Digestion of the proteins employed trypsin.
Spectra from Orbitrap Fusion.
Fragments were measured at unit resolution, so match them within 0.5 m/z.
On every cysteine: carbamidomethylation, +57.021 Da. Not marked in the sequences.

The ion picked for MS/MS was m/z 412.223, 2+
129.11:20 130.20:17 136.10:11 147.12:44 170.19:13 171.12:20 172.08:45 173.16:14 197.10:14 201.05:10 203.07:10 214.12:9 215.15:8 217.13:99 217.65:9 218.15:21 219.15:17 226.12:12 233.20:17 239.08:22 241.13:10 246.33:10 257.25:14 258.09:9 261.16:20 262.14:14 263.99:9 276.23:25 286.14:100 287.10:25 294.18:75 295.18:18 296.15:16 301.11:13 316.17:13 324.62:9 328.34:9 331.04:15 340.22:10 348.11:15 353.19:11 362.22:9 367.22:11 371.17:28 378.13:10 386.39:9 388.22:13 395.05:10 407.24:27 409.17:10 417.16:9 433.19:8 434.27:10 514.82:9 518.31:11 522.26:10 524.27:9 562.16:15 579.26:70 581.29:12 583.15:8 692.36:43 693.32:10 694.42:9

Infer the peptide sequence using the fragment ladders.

The precursor is at m/z 412.223, its charge is 2+, and its neutral mass is 822.431 Da.

y ladder (C-terminus first), start = water + proton (19.018):
y1 147.12: +128.10 = K/Q
y2 294.18: +147.06 = F
y3 407.24: +113.06 = L/I
y4 522.26: +115.02 = D
y5 579.26: +57.00 = G
y6 692.36: +113.10 = L/I
Final y -> MH+: 131.08 = M

With a calculated mass of 822.431 Da, MLGDIFK is the matched peptide. Note that the steps do not separate L from I or K from Q.

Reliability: 0.99
Explained peaks: y1-H2O (129.11) | y1 (147.12) | a2 (217.13) | y2 (294.18) | y3 (407.24) | b4 (417.16) | y4 (522.26) | y5 (579.26) | y6 (692.36) | y6 13C (693.32)